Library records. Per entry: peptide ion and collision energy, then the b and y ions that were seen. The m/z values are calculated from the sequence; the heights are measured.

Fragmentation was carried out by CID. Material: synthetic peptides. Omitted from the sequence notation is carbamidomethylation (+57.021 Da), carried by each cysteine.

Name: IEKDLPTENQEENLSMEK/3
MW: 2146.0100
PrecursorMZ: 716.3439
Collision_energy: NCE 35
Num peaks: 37
243.134 5 b2
276.155 5 y2
371.229 2 b3
407.196 11 y3
425.702 1 y7^2
463.745 5 b8^2
486.256 9 b4
490.224 2 y8^2
494.228 32 y4
520.767 7 b9^2
554.253 6 y9^2
584.796 14 b10^2
599.340 54 b5
607.312 8 y5
611.274 19 y10^2
649.317 23 b11^2
675.796 6 y11^2
696.393 6 b6
721.355 5 y6
770.860 7 b13^2
774.846 100 y13^2
797.440 8 b7
827.402 19 b14^2
831.388 7 y14^2
850.398 36 y7
870.918 9 b15^2
888.901 1 y15^2
926.483 18 b8
936.438 7 b16^2
952.949 21 y16^2
979.440 34 y8
1000.959 13 b17^2
1017.470 5 y17^2
1040.526 4 b9
1107.499 6 y9
1168.584 2 b10
1221.542 5 y10

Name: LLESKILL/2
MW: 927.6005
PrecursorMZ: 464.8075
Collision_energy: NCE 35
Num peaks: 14
227.175 4 b2
245.186 13 y2
342.718 4 b6^2
351.723 15 y6^2
358.270 2 y3
399.260 100 b7^2
408.265 34 y7^2
443.250 25 b4
571.345 4 b5
573.397 2 y5
684.429 15 b6
702.440 7 y6
797.513 25 b7
815.524 2 y7

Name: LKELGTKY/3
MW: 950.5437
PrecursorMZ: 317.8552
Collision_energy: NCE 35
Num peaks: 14
182.081 11 y1
186.118 3 b3^2
206.116 6 y3^2
234.626 14 y4^2
242.186 21 b2
271.171 3 b5^2
291.168 3 y5^2
310.176 6 y2
371.229 14 b3
385.742 40 b7^2
411.224 62 y3
419.737 100 y7^2
468.245 44 y4
484.313 6 b4

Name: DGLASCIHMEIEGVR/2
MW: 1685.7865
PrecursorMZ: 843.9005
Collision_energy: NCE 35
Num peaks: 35
286.140 6 b3
331.209 15 y3
357.177 4 b4
427.695 2 b8^2
444.209 6 b5
460.251 7 y4
485.742 4 y8^2
493.215 4 b9^2
542.284 4 y9^2
573.336 17 y5
604.240 6 b6
614.278 2 b11^2
622.300 9 y10^2
665.816 39 y11^2
678.800 2 b12^2
701.334 39 y12^2
702.378 33 y6
707.310 6 b13^2
717.324 4 b7
756.845 4 b14^2
757.876 15 y13^2
786.387 100 y14^2
833.419 35 y7
854.383 11 b8
970.477 93 y8
985.423 20 b9
1083.562 33 y9
1114.466 17 b10
1227.550 11 b11
1243.592 22 y10
1330.624 24 y11
1356.592 15 b12
1401.661 13 y12
1413.614 4 b13
1512.682 13 b14

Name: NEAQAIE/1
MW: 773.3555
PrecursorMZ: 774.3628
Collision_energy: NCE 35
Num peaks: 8
244.093 3 b2
315.130 6 b3
332.182 1 y3
443.188 7 b4
460.240 5 y4
514.226 32 b5
531.277 3 y5
627.310 100 b6

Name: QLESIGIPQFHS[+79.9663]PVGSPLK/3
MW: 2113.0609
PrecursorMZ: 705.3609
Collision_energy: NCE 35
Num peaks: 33
242.150 2 b2
357.250 7 y3
371.193 3 b3
432.715 1 y8^2
444.282 2 y4
458.225 5 b4
501.303 6 y5
571.309 5 b5
574.779 7 y10^2
600.372 3 y6
625.830 4 b11^2
628.330 2 b6
638.808 8 y11^2
687.334 100 y12^2
697.424 19 y7
741.414 2 b7
743.876 8 y13^2
757.856 1 b13^2
772.387 59 y14^2
807.390 3 b14^2
828.929 12 y15^2
835.901 9 b15^2
838.467 2 b8
864.423 5 y8
872.445 20 y16^2
879.417 2 b16^2
927.943 15 b17^2
936.966 19 y17^2
966.525 2 b9
984.485 3 b18^2
993.508 7 y18^2
1001.482 5 y9
1148.550 7 y10

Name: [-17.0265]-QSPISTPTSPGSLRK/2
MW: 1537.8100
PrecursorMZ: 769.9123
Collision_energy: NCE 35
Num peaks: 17
296.124 12 b3
409.208 21 b4
416.298 1 y3
471.772 9 y9^2
496.240 3 b5
522.296 5 y10^2
560.352 1 y5
565.812 11 y11^2
597.288 2 b6
657.404 31 y6
670.880 13 y13^2
744.436 12 y7
845.484 3 y8
942.537 100 y9
1043.584 13 y10
1130.616 8 y11
1392.712 2 b14